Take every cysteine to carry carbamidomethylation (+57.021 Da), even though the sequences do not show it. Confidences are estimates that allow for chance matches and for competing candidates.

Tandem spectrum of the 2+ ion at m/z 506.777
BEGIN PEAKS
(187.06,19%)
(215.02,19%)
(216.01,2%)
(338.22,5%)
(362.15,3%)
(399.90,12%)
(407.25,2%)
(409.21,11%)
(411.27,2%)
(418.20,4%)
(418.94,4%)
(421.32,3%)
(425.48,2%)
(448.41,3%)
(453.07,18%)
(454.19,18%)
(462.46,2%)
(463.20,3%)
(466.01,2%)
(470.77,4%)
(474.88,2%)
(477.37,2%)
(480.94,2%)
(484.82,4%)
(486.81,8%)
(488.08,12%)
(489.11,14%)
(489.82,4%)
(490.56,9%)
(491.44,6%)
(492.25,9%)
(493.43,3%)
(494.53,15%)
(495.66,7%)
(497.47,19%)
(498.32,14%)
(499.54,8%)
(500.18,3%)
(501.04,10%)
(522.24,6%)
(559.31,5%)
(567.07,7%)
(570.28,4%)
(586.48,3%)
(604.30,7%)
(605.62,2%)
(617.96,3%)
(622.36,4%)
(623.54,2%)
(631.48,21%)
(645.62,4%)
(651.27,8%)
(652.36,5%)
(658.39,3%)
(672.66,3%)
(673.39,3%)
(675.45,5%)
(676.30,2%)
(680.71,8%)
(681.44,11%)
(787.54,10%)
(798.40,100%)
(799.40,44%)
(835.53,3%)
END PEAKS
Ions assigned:
m/z 187.06: a2
m/z 215.02: b2
m/z 338.22: y2
m/z 362.15: b3
m/z 399.90: y6^2
m/z 409.21: y3
m/z 463.20: a4
m/z 522.24: y4
m/z 604.30: b5
m/z 651.27: y5
m/z 675.45: b6
m/z 676.30: b6 13C
m/z 798.40: y6
m/z 799.40: y6 13C
Best match: TIFELAYR
Conf.: 99%
Mods: none
Monoisotopic mass: 1011.5389 Da
Intensity explained: 43%
Measured neutral mass: 1011.539 Da

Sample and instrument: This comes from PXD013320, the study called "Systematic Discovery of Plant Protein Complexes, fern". Sample source (organism): Ceratopteris richardii. Conditions of this sample: run type: fraction series; material: frond extract; extract: native extract, size exclusion chromatography. Digested with trypsin. The measurements were made on Orbitrap Fusion. Expect fragment mass errors of up to 0.5 m/z.